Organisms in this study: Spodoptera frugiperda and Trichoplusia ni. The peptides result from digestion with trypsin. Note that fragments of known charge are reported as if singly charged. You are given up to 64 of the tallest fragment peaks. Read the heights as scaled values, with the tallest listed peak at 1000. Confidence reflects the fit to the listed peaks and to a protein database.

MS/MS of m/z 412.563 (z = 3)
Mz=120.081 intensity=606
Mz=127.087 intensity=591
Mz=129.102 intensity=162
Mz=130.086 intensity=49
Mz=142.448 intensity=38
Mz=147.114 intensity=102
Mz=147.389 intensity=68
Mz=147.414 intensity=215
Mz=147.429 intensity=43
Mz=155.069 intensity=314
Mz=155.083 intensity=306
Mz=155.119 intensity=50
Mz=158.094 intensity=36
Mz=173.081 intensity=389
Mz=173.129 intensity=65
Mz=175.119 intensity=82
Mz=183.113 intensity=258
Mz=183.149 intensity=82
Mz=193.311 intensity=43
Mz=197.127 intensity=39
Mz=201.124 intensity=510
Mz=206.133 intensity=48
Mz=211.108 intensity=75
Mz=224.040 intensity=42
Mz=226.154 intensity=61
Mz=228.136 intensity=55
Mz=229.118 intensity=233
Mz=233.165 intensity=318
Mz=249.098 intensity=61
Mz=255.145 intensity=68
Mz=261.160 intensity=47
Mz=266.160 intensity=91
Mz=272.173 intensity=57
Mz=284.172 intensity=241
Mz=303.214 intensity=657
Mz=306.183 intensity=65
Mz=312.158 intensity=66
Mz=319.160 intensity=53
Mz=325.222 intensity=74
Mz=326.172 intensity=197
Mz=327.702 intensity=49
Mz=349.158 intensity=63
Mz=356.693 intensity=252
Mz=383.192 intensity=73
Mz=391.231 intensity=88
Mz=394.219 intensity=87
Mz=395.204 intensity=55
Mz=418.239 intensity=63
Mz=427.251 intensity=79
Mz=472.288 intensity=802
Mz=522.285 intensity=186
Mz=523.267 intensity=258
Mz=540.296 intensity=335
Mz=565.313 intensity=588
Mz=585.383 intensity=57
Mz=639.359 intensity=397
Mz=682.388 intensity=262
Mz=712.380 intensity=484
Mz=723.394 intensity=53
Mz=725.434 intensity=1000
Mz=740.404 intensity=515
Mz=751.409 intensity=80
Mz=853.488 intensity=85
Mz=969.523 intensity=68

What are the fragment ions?
y1 +K = 147.114, y2 +H = 284.172, y4 +QQ = 540.296, y5 +V = 639.359, y6 +T = 740.404, y7 +I = 853.488, y7(2+) = 427.251, b2 +GP = 155.083, b4 +LD = 383.192, y1-H2O = 129.102, y1-NH3 = 130.086, y2-H2O = 266.160, y3-H2O = 394.219, y3-NH3 = 395.204, y4-NH3 = 523.267, y7-H2O(2+) = 418.239, a2 = 127.087, int. PLD = 326.172

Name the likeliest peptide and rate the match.
GPLDITVQQHK
ID confidence: 0.99